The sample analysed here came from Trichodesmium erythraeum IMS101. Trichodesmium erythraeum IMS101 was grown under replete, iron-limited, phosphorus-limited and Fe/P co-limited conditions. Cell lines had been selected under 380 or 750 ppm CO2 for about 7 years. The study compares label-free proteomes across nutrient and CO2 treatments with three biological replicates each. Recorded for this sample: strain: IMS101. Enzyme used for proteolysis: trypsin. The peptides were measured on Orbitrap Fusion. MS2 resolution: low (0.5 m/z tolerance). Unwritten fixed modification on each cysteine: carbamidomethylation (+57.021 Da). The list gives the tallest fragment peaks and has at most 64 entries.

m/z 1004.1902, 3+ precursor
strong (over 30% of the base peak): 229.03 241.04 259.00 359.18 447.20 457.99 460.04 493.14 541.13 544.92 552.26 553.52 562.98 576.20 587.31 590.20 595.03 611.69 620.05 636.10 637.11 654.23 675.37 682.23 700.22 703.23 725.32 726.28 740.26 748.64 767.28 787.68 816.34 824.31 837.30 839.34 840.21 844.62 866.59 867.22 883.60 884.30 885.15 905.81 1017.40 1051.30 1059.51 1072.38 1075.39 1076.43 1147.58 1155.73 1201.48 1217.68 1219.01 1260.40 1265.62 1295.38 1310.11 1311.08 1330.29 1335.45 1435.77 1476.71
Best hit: LPTENVIVGDLGDLEEVAAGSDLLITNSR
Estimated confidence: probable
Molecular formula: C129H216N34O48; Monoisotopic mass: 3009.5506 Da; Error: -0.6 ppm; Explained intensity: 17%; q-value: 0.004; Source protein: Nitrogenase iron-molybdenum cofactor biosynthesis protein NifE (nifEN, Q9KJL7); Neutral mass: 3009.549 Da; Order not shown by the fragments: L1-V6, V8-D13, E15-A19, G20-D22, I25-R29
Fragment annotation:
- 590.20: y5
- 654.23: b6
- 703.23: y6
- 767.28: b7
- 787.68: y15++
- 816.34: y7
- 844.62: y16++
- 1075.39: y10
- 1076.43: y10 iso1